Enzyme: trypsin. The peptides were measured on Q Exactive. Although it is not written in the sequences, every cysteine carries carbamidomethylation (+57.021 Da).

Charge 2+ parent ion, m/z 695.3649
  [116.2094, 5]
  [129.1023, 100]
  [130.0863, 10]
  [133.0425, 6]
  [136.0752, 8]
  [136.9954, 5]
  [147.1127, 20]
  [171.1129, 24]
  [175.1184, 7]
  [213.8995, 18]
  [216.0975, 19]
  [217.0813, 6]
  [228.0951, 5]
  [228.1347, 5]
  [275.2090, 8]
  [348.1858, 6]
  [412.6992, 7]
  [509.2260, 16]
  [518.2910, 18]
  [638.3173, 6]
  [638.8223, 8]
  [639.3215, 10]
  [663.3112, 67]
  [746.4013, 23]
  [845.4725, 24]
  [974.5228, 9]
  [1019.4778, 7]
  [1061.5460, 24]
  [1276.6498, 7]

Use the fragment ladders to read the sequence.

The 2+ precursor at m/z 695.3649 corresponds to a neutral mass of 1388.715 Da.

With water plus a proton (19.018) as the starting point, the y ladder from the C-terminus reads:
y1 147.1127: +128.0949 = K
y2 275.2090: +128.0963 = K
y4 518.2910: +243.0820 = a mass that would fit D + Q, or E + N, or G + W
y6 746.4013: +228.1103 = a mass that would fit D + L/I, or E + V, or M + P
y7 845.4725: +99.0712 = V
y8 974.5228: +129.0503 = E
y9 1061.5460: +87.0232 = S
y 1276.6498: +215.1038 = a mass that would fit N + T, or Q + S
Last y ion to whole peptide (MH+): 113.07 = L/I

The b series goes from the N-terminus, and its starting value is a proton (1.007):
b2 171.1129: +170.1056 = a mass that would fit A + V, or G + L/I
b3 228.1347: +57.0218 = G

b 171.1129 plus y 1276.6498 differs from the neutral mass plus two protons by 57.03 = G
b 228.1347 plus y 1061.5460 differs from the neutral mass plus two protons by 101.05 = T

Result: LGGTSEV(228.1103 Da)(243.0820 Da)KK, incomplete where a mass is shown. Leu and Ile weigh the same, so both are written L.

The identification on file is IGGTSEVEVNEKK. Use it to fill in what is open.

EV weighs 228.111, for the gap of 228.1103.
NE weighs 243.086, for the gap of 243.0820.
The peptide's calculated mass is 1388.715 Da.

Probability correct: 0.99
Matched peaks:
m/z 129.1023: y(1)-H2O
m/z 130.0863: y(1)-NH3
m/z 147.1127: y(1)
m/z 171.1129: b(2)
m/z 216.0975: internal GGT
m/z 228.1347: b(3)
m/z 275.2090: y(2)
m/z 518.2910: y(4)
m/z 638.8223: y(12)²⁺
m/z 639.3215: y(12)²⁺ M+1
m/z 746.4013: y(6)
m/z 845.4725: y(7)
m/z 974.5228: y(8)
m/z 1061.5460: y(9)
m/z 1276.6498: y(12)